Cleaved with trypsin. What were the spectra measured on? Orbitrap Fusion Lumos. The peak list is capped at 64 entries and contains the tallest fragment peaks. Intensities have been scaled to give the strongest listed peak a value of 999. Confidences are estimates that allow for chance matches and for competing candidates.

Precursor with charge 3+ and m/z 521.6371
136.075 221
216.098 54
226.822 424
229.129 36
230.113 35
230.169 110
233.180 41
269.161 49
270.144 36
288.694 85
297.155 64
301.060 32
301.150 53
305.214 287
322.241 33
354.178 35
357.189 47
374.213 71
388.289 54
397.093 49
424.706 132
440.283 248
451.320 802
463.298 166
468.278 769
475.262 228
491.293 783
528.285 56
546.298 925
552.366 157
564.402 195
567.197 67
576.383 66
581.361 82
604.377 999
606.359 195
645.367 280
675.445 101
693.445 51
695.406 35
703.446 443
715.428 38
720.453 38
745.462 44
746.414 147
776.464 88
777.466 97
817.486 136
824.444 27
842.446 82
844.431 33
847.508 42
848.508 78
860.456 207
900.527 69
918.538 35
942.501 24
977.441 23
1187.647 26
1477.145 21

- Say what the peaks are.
  216.098	NT internal
229.129	y2-NH3
230.113	TQ internal
301.150	ATQ internal
305.214	tag ion
357.189	y3-NH3
374.213	y3
463.298	a1
475.262	y4
491.293	b1
528.285	y5-H2O
546.298	y5
576.383	a2
604.377	b2
645.367	y6
675.445	a3
703.446	b3
746.414	y7
817.486	b4
842.446	y8-H2O
860.456	y8
900.527	b5-H2O
918.538	b5
942.501	y9-NH3

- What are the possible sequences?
  (tmtpro)-WLVNTVATQAR
Est. probability: 0.99
Close rivals: none

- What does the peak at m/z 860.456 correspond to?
  Peak at m/z 860.456, assigned y8: the last 8 residues (NTVATQAR), charge 1+.